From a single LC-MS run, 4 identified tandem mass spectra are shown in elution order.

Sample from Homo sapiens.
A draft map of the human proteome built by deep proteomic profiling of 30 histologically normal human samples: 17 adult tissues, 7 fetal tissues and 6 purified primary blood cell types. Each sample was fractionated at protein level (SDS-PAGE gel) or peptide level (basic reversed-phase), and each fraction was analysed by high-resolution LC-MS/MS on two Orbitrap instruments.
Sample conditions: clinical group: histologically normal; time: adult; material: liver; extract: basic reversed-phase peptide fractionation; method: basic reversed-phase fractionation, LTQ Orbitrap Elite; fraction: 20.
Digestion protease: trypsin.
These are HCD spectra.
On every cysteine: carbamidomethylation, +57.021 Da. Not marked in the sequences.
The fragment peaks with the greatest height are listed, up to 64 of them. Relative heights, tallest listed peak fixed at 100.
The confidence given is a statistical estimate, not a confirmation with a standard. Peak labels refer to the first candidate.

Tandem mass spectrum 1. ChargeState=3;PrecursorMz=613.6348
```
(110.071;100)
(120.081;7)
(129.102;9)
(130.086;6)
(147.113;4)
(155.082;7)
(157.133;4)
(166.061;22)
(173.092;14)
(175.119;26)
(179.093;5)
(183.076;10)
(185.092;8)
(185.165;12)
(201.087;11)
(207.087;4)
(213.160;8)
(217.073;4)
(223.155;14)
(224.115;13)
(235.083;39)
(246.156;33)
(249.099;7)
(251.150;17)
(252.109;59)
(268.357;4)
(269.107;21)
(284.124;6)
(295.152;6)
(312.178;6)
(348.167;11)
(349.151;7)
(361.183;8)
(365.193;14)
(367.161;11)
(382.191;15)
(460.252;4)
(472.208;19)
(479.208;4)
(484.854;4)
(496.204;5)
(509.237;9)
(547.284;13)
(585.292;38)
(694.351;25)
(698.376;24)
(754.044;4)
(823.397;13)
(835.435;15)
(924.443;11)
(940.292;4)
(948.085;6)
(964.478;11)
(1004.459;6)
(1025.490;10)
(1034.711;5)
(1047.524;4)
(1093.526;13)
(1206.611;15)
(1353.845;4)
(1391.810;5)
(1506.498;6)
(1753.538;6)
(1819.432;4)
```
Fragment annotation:
175.119 → y1
312.178 → y2
472.208 → y3
585.292 → y4
698.376 → y5
835.435 → y6
964.478 → y7
1093.526 → y8
1206.611 → y9
252.109 → b2
365.193 → b3
1004.459 → b8
295.152 → y2-NH3
235.083 → b2-NH3
348.167 → b3-NH3
479.208 → b4-NH3
224.115 → a2
223.155 → int HI-CO
251.150 → int HI
269.107 → int MH
382.191 → int HIM
509.237 → int HLEE
110.071 → immonium H
Peptide candidates:
1. NHIMHLEEHLLCHR, firm
Monoisotopic mass: 1837.8828 Da
Bond coverage: 11 of 13
Protein match: UDP-glucuronosyltransferase 1A9 (UGT1A9, O60656)
Species: Homo sapiens
Stretches of unproven order: N1-H2, M4-H5

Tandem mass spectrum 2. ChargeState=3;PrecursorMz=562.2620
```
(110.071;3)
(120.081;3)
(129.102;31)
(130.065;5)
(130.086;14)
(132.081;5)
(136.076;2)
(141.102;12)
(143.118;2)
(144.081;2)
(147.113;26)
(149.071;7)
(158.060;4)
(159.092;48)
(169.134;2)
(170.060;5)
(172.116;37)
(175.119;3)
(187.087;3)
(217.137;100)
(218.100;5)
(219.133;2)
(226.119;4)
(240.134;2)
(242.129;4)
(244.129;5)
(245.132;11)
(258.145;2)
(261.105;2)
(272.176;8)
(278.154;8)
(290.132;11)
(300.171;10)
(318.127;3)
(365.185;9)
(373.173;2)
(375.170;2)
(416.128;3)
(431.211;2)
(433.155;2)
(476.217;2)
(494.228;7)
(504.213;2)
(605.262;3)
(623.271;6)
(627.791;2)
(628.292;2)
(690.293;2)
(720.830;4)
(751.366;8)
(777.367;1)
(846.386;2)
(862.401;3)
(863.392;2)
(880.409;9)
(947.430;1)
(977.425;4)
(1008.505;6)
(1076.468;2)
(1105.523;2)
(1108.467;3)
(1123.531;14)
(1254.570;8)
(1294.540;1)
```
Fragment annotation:
147.113 → y1
278.154 → y2
365.185 → y3
494.228 → y4
623.271 → y5
751.366 → y6
880.409 → y7
1008.505 → y8
1123.531 → y9
1254.570 → y10
627.791 → y10++
720.830 → y11++
777.367 → y12++
245.132 → b2
431.211 → b3
129.102 → y1-H2O
130.086 → y1-NH3
476.217 → y4-H2O
605.262 → y5-H2O
862.401 → y7-H2O
1105.523 → y9-H2O
217.137 → a2
240.134 → int KE-H2O
244.129 → int DK
258.145 → int KE
272.176 → int LW-CO
290.132 → int WM-CO
300.171 → int LW
318.127 → int WM
373.173 → int DKE
375.170 → int MDK
433.155 → int WMD
504.213 → int MDKE
159.092 → immonium W
628.292 → y10++ 13C
Peptide candidates:
1. MLWMDKEKEESMK, firm
Monoisotopic mass: 1683.7670 Da
Bond coverage: 12 of 12
Stretches of unproven order: none

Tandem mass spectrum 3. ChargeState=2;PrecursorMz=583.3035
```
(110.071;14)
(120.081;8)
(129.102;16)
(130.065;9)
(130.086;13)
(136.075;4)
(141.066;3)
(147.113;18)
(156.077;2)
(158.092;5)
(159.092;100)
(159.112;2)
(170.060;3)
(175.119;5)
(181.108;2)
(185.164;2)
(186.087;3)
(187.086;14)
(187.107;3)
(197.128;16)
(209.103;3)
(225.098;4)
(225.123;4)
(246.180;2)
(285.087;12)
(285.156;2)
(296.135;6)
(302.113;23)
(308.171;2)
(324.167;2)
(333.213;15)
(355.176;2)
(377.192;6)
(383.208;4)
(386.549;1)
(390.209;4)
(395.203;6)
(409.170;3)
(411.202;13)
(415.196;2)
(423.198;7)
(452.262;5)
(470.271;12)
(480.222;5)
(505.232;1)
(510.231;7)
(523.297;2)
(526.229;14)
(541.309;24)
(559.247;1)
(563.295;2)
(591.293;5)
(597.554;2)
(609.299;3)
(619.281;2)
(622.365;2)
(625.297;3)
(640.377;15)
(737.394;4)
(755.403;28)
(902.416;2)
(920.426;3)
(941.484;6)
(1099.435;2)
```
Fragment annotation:
147.113 → y1
246.180 → y2
333.213 → y3
470.271 → y4
541.309 → y5
640.377 → y6
755.403 → y7
941.484 → y8
225.123 → b2
411.202 → b3
526.229 → b4
625.297 → b5
920.426 → b8
129.102 → y1-H2O
130.086 → y1-NH3
452.262 → y4-H2O
523.297 → y5-H2O
622.365 → y6-H2O
737.394 → y7-H2O
902.416 → b8-H2O
197.128 → a2
383.208 → a3
159.112 → int SV-CO
181.108 → int AH-CO
187.107 → int SV
209.103 → int AH
225.098 → int HS
296.135 → int AHS
302.113 → int WD
308.171 → int VAH
324.167 → int HSV
395.203 → int VAHS
415.196 → int LWD
423.198 → int DVAH
110.071 → immonium H
159.092 → immonium W
Peptide candidates:
1. [Gln->pyro-Glu]-QLWDVAHSVK, firm
Monoisotopic mass: 1164.5928 Da
Bond coverage: 8 of 9
Protein match: Glycogen [starch] synthase, liver (GYS2, P54840)
Species: Homo sapiens
Stretches of unproven order: Q1-L2

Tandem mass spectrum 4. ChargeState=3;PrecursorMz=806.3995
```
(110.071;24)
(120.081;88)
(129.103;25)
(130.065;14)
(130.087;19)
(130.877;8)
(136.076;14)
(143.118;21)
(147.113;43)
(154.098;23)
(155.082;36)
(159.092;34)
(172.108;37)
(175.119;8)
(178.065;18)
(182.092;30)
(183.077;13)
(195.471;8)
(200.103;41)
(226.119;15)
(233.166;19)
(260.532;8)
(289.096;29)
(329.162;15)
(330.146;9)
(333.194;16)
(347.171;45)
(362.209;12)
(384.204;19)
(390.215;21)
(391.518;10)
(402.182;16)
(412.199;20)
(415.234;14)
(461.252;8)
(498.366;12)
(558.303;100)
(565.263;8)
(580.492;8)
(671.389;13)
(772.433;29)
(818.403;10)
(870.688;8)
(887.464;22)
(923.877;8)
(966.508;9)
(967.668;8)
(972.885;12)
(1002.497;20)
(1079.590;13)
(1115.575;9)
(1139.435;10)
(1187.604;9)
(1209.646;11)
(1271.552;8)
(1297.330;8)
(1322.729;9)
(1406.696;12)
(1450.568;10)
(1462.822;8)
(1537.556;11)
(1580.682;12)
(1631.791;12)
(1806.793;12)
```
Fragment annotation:
147.113 → y1
333.194 → y2
390.215 → y3
461.252 → y4
558.303 → y5
671.389 → y6
772.433 → y7
887.464 → y8
1002.497 → y9
1115.575 → y10
1406.696 → y13
200.103 → b2
347.171 → b3
129.103 → y1-H2O
130.087 → y1-NH3
182.092 → b2-H2O
183.077 → b2-NH3
329.162 → b3-H2O
330.146 → b3-NH3
172.108 → a2
226.119 → int PAG
362.209 → int FIT
412.199 → int PAGW
110.071 → immonium H
120.081 → immonium F
136.076 → immonium Y
159.092 → immonium W
Peptide candidates:
1. QAFITAQNHGYALDN[Deamidated]TLPAGWK, firm
Monoisotopic mass: 2416.1812 Da
Bond coverage: 13 of 21
Protein match: Carbamoyl-phosphate synthase [ammonia], mitochondrial (CPS1, P31327)
Species: Homo sapiens
Stretches of unproven order: Q1-A2, I4-H9, G10-A12